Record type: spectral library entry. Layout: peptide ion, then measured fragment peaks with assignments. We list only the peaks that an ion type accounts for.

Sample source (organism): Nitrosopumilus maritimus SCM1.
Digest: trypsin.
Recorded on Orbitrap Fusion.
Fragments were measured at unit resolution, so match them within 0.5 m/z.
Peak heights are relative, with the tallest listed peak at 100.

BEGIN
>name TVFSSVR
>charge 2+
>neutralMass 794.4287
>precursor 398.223
#mass	rel_int	label
120.15	21	F immonium
158.12	4	y_1-NH3
173.13	100	a_2
175.17	16	y_1
201.15	17	b_2
257.19	4	y_2-NH3
274.20	3	y_2
344.24	4	y_3-NH3
361.26	12	y_3
431.23	3	y_4-NH3
448.29	22	y_4
449.28	5	y_4+i
577.36	5	y_5-H2O
578.35	6	y_5-NH3
595.39	100	y_5
596.36	32	y_5+i
END
Certainty: almost certain, 99%

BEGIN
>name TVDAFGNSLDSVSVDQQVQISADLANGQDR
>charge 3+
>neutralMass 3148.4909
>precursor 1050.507
#mass	rel_int	label
173.20	3	a_2
316.23	5	b_3
475.24	4	y_4
516.20	4	b_5-H2O
589.28	8	y_5
660.40	7	y_6
705.49	4	b_7
773.44	7	y_7
959.37	6	y_9
1002.34	15	b_10-H2O
1046.64	68	y_10
1047.60	17	y_10+i
1052.74	95	b_20^2
1065.44	56	y_20^2
1114.14	10	y_21-H2O^2
1159.76	100	y_11
1160.82	5	y_11+i
1178.62	8	a_12
1180.40	46	b_23-H2O^2
1222.76	50	y_23^2
1287.64	14	y_12
1288.57	8	y_12+i
1309.09	32	y_25^2
1386.74	4	y_13
END
Certainty: almost certain, 99%

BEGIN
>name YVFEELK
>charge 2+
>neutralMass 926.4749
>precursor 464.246
#mass	rel_int	label
120.12	14	F immonium
129.18	15	y_1-H2O
147.17	17	y_1
235.22	100	a_2
242.24	3	y_2-H2O
243.20	3	y_2-NH3
260.23	25	y_2
263.18	14	b_2
371.29	13	y_3-H2O
389.27	10	y_3
518.36	11	y_4
665.42	100	y_5
666.41	39	y_5+i
764.50	19	y_6
765.45	11	y_6+i
END
Certainty: almost certain, 99%

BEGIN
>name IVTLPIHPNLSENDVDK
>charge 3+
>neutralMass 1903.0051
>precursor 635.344
#mass	rel_int	label
147.13	13	y_1
185.20	100	a_2
213.21	50	b_2
262.14	21	y_2
314.22	10	b_3
436.77	35	b_8^2
625.38	11	y_11-H2O^2
629.57	10	precursor-H2O^3
739.44	75	y_13^2
774.45	13	b_7
795.89	12	y_14^2
846.48	75	y_15^2
896.04	10	y_16^2
1130.57	83	y_10
1131.58	48	y_10+i
1267.68	12	y_11
1268.69	9	y_11+i
1477.86	9	y_13
1478.76	9	y_13+i
END
Certainty: almost certain, 99%

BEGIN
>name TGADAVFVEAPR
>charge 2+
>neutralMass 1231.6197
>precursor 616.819
#mass	rel_int	label
159.04	27	b_2
175.13	12	y_1
230.16	12	b_3
272.20	7	y_2
327.14	8	b_4-H2O
343.26	16	y_3
345.14	18	b_4
398.21	10	b_5-H2O
416.27	19	b_5
472.28	14	y_4
571.36	25	y_5
634.30	7	a_7
718.45	100	y_6
719.43	49	y_6+i
817.50	35	y_7
818.51	14	y_7+i
888.62	17	y_8
1003.55	24	y_9
1004.53	12	y_9+i
END
Certainty: almost certain, 99%

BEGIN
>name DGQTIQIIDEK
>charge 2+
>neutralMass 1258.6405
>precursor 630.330
#mass	rel_int	label
129.07	17	y_1-H2O
145.03	11	a_2
147.13	20	y_1
173.08	44	b_2
258.15	23	y_2-H2O
276.20	49	y_2
283.10	12	b_3-H2O
301.13	35	b_3
384.17	57	b_4-H2O
391.22	74	y_3
392.16	11	y_3+i
402.22	37	b_4
497.30	21	b_5-H2O
504.31	71	y_4
505.27	19	y_4+i
515.33	17	b_5
617.40	61	y_5
618.36	13	y_5+i
621.37	16	precursor-H2O^2
728.45	50	y_6-NH3 or a_7
745.44	90	y_6
746.45	33	y_6+i
858.54	74	y_7
859.55	36	y_7+i
941.61	11	y_8-H2O
959.59	100	y_8
960.64	50	y_8+i
END
Certainty: almost certain, 99%